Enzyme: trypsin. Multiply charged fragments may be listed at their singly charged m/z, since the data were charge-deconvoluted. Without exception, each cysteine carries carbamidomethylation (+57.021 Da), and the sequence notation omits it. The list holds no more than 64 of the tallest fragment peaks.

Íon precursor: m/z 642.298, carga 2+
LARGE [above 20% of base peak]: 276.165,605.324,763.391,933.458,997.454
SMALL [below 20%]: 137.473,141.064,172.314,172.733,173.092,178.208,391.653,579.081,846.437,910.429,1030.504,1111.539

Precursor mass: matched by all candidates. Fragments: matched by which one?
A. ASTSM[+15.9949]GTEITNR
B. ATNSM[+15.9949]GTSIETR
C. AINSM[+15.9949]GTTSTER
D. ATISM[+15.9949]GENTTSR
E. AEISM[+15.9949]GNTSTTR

The answer is B, ATNSM[+15.9949]GTSIETR.

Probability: 99%
Fragment ions: 173.092 -> b2 | 276.165 -> y2 | 605.324 -> y5 | 763.391 -> y7 | 910.429 -> y8 | 933.458 -> y9-CH4SO | 997.454 -> y9